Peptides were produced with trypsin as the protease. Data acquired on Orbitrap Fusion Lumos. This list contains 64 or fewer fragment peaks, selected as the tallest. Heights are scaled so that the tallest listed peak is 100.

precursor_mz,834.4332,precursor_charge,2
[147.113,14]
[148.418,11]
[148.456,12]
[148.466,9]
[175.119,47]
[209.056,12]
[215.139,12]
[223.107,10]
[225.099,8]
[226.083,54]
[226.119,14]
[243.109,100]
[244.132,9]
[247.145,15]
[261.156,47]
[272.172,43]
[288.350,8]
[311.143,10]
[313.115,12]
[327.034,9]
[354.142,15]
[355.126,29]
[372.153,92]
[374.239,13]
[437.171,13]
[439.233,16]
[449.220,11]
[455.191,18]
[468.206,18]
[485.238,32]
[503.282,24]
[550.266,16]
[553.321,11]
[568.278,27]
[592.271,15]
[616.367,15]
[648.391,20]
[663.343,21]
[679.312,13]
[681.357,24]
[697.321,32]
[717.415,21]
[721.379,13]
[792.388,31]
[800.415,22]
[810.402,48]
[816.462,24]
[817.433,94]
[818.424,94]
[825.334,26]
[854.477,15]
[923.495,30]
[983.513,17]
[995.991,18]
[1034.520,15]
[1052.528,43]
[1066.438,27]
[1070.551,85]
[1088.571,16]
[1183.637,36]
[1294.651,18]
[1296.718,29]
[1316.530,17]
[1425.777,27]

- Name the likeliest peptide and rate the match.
  NQELISEHTIEINK (0.99)

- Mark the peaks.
  147.11,y1
215.14,internal-TI
225.10,b2-H2O
226.08,b2-NH3
243.11,b2
244.13,y2-NH3
261.16,y2
354.14,b3-H2O
355.13,b3-NH3
372.15,b3
374.24,y3
455.19,internal-SEHT
468.21,b4-NH3
485.24,b4
503.28,y4
616.37,y5
717.42,y6
854.48,y7
983.51,y8
1052.53,y9-H2O
1070.55,y9
1183.64,y10
1296.72,y11
1425.78,y12

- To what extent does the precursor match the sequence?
  Calculation gives m/z 834.4336, hence an error of -0.5 ppm.